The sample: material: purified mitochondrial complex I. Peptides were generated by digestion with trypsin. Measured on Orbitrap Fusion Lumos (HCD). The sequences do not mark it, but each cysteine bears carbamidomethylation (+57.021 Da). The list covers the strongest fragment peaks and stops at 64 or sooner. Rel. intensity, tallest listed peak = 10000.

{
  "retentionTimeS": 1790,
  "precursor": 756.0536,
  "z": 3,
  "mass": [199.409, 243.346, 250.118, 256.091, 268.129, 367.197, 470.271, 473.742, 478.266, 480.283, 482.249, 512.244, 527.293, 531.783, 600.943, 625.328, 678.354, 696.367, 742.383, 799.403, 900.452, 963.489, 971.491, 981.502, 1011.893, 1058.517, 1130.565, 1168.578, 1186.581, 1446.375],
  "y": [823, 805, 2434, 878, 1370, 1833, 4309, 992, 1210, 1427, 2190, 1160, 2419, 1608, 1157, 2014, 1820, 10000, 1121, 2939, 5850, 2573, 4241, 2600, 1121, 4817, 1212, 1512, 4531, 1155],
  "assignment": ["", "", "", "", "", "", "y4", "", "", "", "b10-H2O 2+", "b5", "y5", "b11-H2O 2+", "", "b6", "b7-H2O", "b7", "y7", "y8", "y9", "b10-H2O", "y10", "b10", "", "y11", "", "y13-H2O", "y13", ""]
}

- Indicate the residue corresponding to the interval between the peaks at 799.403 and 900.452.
  The spacing comes out at 101.049. That corresponds to threonine (T), residue mass 101.048.

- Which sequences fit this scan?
  HSVSTLAPTSVGASATGNTGPPTR
Estimated confidence: firm, 99%

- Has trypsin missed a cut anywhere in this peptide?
  No.

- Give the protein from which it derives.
  Mitochondrial distribution and morphology protein 12 (MDM12, G0SD03, Chaetomium thermophilum), residues 264 to 287.

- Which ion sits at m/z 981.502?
  m/z 981.502 represents b10, namely the first 10 residues (HSVSTLAPTS), charge 1+.

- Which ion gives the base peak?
  m/z: 696.367 | Ion: b7 | Description: the first 7 residues (HSVSTLA), charge 1+